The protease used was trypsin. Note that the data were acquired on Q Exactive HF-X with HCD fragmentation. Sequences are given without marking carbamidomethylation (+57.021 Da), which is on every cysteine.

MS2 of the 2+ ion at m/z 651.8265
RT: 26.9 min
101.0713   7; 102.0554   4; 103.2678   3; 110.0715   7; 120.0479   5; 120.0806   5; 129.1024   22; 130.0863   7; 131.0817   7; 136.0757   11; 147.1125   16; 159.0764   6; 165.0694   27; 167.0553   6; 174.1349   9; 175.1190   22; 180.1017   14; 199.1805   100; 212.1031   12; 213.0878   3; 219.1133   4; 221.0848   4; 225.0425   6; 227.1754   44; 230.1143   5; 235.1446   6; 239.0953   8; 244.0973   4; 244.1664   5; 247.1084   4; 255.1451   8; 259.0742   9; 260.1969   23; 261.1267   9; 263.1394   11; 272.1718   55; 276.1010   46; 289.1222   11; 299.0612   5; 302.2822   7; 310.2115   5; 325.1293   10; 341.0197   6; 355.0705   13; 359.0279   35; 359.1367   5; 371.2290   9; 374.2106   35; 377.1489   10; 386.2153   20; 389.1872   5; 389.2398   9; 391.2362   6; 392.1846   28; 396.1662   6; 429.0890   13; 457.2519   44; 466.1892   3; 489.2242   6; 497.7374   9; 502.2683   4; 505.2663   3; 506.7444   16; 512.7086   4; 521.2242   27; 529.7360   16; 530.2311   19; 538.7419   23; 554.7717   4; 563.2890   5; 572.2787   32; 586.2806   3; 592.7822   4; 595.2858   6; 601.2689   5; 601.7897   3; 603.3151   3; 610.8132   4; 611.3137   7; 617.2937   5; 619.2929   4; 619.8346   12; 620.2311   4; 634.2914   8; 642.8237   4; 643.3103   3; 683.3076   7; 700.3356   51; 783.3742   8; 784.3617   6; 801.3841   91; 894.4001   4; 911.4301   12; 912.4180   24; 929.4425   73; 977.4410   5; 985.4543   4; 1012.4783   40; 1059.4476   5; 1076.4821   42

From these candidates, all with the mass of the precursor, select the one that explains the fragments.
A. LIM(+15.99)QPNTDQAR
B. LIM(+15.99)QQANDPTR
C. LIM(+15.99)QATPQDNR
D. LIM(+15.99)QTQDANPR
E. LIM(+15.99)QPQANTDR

It is D, LIM(+15.99)QTQDANPR.

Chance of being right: 99%
Peaks accounted for: a2 = 199.1805, y7 = 801.3841, y8 = 929.4425, y2 = 272.1718, y6 = 700.3356, internal M(+15.99)Q = 276.1010, y4 = 457.2519, b2 = 227.1754, y9 = 1076.4821, y9-CH4SO = 1012.4783, b3 = 374.2106, y5 = 572.2787, y8-NH3 = 912.4180, y9²⁺ = 538.7419, y1 = 175.1190, y3 = 386.2153, y9-NH3²⁺ = 530.2311, y9-H2O²⁺ = 529.7360, y9-CH4SO²⁺ = 506.7444, y8-H2O = 911.4301, internal NP = 212.1031, internal M(+15.99)QT = 377.1489, internal IM(+15.99) = 261.1267, y2-NH3 = 255.1451, y7-H2O = 783.3742, y6-NH3 = 683.3076, imm. Q = 101.0713, y10²⁺ = 595.2858, y7-NH3 = 784.3617, internal IM(+15.99)Q = 389.1872, internal M(+15.99)QT-H2O = 359.1367, y10-CH4SO²⁺ = 563.2890, b3-CH4SO = 310.2115, y9-NH3 = 1059.4476, internal QT = 230.1143, prec-H2O²⁺ = 642.8237, b4 = 502.2683, prec-NH3²⁺ = 643.3103, b5 = 603.3151